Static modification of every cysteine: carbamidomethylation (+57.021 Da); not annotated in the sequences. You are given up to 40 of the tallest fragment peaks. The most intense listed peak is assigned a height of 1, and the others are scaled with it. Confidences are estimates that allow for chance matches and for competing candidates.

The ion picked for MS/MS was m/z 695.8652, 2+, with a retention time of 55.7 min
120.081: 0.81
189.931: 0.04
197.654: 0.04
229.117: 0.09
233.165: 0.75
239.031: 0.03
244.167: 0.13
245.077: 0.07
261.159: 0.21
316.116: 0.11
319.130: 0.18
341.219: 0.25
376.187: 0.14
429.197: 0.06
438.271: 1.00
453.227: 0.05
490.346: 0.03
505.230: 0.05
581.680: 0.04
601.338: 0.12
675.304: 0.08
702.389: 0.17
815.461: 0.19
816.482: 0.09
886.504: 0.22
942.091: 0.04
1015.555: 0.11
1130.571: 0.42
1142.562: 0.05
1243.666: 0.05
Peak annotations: imm F at 120.081, LD internal at 229.117, a2 at 233.165, y2 at 244.167, DE internal at 245.077, b2 at 261.159, DEA internal at 316.116, y3 at 341.219, b3 at 376.187, LDEA internal at 429.197, y4 at 438.271, b4 at 505.230, y5 at 601.338, y6 at 702.389, y7 at 815.461, y8 at 886.504, y9 at 1015.555, y10 at 1130.571, y11 at 1243.666
Candidate: FLDEALTYPPPK
Confidence: 0.99
Mass error: -1.6 ppm | Explained intensity: 88% | Backbone bonds with an ion: 10 of 11 | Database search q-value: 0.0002 | Stretches of unproven order: P11-K12

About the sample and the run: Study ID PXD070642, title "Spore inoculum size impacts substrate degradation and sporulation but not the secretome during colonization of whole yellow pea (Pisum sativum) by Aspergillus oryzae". Species in the dataset: Lathyrus oleraceus and Aspergillus oryzae RIB40. Experimental condition: material: aqueous extract of colonized pea; time: 7 days; medium: whole yellow pea (solid-state fermentation). enzyme=trypsin. The instrument in this experiment was Orbitrap Exploris 480.